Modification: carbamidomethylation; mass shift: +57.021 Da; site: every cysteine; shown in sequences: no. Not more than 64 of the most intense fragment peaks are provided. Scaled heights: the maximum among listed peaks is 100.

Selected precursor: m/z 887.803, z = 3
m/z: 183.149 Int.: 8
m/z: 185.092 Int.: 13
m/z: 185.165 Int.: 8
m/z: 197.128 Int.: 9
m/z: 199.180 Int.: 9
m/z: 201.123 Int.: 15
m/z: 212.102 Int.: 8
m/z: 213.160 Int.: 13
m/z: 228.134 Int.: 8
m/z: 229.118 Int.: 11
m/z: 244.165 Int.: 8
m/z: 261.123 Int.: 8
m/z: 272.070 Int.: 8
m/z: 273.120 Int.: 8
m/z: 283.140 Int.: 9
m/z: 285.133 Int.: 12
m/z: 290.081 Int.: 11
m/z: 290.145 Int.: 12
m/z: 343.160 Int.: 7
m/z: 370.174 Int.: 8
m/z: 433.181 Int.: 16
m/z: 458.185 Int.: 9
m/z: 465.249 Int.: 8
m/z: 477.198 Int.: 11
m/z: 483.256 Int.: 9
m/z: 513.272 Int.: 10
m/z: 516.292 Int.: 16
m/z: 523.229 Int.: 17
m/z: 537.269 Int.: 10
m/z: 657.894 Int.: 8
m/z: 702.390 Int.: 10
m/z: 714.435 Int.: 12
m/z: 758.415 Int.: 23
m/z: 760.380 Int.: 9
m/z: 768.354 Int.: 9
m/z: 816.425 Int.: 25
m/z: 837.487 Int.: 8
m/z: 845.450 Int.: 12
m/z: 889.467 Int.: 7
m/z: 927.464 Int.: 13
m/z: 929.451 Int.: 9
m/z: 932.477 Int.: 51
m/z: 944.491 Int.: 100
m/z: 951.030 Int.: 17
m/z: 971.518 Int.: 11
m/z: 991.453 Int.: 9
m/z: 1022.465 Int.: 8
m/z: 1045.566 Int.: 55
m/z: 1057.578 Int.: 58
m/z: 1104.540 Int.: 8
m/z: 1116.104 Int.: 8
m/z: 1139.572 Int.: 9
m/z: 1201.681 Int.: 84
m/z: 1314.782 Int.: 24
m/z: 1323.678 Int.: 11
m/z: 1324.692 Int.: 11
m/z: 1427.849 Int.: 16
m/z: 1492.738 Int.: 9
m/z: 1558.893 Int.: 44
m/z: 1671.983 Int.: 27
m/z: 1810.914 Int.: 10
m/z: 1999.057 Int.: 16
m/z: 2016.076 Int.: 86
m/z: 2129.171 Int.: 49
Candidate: SPANLAGLKPYTDYIIGANSVLNNR
Probability: 90%
Explained intensity: 32%
Bond coverage: 8 of 24
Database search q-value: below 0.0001
Species: Schistosoma mansoni
Measured neutral mass: 2660.387 Da
Residues the ladder does not order: S1-P2, A3-N4, A6-I15, G17-A18, S20-V21, L22-R25
Marked peaks: 185.092: b2, 228.134: a3, 273.120: internal ANS, 283.140: internal PAN, 370.174: b4, 465.249: b5-H2O, 477.198: internal PYTD, 483.256: b5, 516.292: y4, 537.269: b6-NH3, 702.390: y6, 816.425: y7, 927.464: y9-NH3, 944.491: y9, 971.518: b19-H2O^2+, 1045.566: y19-H2O^2+, 1057.578: y10

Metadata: Material from Schistosoma mansoni was analysed. Sample conditions: material: male head; time: adult, 45 days after mouse infection; sex: male. The protein sample was treated with trypsin for digestion.